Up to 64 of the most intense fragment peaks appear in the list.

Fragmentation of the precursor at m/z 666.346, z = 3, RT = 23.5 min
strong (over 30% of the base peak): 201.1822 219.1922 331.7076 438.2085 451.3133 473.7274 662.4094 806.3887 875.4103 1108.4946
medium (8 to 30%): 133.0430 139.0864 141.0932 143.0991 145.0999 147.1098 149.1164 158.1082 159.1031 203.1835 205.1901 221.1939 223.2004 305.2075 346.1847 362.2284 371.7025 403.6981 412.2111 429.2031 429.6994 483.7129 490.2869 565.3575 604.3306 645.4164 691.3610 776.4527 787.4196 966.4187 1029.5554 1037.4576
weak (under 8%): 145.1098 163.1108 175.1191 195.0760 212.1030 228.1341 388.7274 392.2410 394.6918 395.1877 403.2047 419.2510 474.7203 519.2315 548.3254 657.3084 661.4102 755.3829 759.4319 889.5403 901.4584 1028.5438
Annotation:
ion	m/z
y1 +K[iTRAQ8plex]	451.3133
y2 +N	565.3575
y3 +P	662.4094
y3++	331.7076
y4 +N	776.4527
y4++	388.7274
y5 +L	889.5403
b1 +[iTRAQ8plex]-G	362.2284
b2 +G	419.2510
b3 +A	490.2869
b4 +N	604.3306
b5 +S	691.3610
b6 +D	806.3887
b7 +C[Carbamidomethyl]	966.4187
b8 +A	1037.4576
b9 +A	1108.4946
y2-NH3	548.3254
y4-NH3	759.4319
internal-NP	212.1030
internal-LN	228.1341
imm(C(cam))	133.0430
cleaved tag	305.2075
Leading candidate: [iTRAQ8plex]-GGANSDC[Carbamidomethyl]AALNPNK[iTRAQ8plex] - 0.99
PTMs: an iTRAQ 8-plex tag on the N-terminus, carbamidomethylation on C7 and an iTRAQ 8-plex tag on K14; Chemical formula: C68[13C]14H137N25[15N]2O28S; Intensity explained: 46%; Bond coverage: 13 of 13; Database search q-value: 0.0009; Protein: C-type lectin-like domain-containing protein PtLP (C7M84_010891, A0A423T350); Residues: 133-146; Species: Penaeus vannamei; Measured neutral mass: 1996.016 Da; Residues whose order the peaks leave open: none

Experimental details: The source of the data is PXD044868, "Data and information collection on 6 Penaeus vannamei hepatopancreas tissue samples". In terms of species, the sample is from Penaeus vannamei. Recorded for this sample: material: hepatopancreas; treatment: white spot syndrome virus infection; time: 12 h post infection. The proteins had been digested by trypsin. Instrument for these spectra: Q Exactive HF.